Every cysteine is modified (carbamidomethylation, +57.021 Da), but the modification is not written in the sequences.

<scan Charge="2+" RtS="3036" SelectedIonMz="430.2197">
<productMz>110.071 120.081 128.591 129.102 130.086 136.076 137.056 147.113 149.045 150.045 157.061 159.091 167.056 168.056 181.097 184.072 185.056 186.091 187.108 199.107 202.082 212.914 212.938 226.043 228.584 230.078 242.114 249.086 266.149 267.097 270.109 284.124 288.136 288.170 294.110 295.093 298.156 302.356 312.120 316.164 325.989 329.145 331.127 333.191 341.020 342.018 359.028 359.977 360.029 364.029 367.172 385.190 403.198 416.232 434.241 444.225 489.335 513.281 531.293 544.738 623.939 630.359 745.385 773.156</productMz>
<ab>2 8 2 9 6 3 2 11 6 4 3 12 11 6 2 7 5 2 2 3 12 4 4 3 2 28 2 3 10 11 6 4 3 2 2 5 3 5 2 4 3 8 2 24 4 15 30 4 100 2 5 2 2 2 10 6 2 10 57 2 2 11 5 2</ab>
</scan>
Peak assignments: 147.11 y1 | 333.19 y2 | 434.24 y3 | 531.29 y4 | 266.15 y4(2+) | 630.36 y5 | 745.39 y6 | 230.08 b2 | 329.15 b3 | 129.10 y1-H2O | 130.09 y1-NH3 | 316.16 y2-NH3 | 416.23 y3-H2O | 513.28 y4-H2O | 312.12 b3-NH3 | 202.08 a2 | 159.09 immonium W
Top hit: NDVPTWK
Certainty: very high
PTMs: none | Calculated mass: 858.4236 Da | Precursor error: +1.5 ppm | Share of listed intensity explained: 41% | Bond coverage: 6 of 6 | Source protein: Large ribosomal subunit protein uL5m (MRPL7, P36519) | Residues: 178-184 | Protein's organism: Saccharomyces cerevisiae | Neutral mass: 858.425 Da | Order not fixed by the main ion series: none

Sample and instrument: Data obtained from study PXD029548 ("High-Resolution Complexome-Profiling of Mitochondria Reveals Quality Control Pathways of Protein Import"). The material is from Saccharomyces cerevisiae. Experimental condition: material: isolated mitochondria; extract: digitonin-solubilised protein complexes, blue native gel slice; fraction: gel slice 113. The proteins underwent trypsin digestion. These spectra were measured on Orbitrap Exploris 480.